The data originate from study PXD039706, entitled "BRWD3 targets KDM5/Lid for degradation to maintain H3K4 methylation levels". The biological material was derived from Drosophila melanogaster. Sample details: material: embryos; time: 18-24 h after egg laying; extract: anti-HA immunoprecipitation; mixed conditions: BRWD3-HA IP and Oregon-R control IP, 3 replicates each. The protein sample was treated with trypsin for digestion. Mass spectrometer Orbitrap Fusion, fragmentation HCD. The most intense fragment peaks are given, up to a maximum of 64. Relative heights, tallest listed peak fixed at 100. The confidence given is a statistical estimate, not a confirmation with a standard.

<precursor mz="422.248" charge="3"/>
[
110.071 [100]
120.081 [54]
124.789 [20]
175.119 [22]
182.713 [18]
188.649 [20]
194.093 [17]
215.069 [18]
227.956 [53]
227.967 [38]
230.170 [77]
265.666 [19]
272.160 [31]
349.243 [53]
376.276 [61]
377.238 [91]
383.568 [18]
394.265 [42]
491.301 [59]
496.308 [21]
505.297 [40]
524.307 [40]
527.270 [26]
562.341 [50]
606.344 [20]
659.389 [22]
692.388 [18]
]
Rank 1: [+229.1629]-FQTPADK[+229.1629] - 0.99
PTMs: a TMT 6/10/11-plex tag on the N-terminus and a TMT 6/10/11-plex tag on K7 | Monoisotopic mass: 1263.7229 Da | Share of listed intensity explained: 50% | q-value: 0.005 | Residues the ladder does not order: none
Labelled peaks: 377.238 -> b1; 230.170 -> cleaved tag; 376.276 -> y1; 491.301 -> y2; 120.081 -> Imm-F; 349.243 -> a1; 562.341 -> y3; 505.297 -> b2; 659.389 -> y4; 606.344 -> b3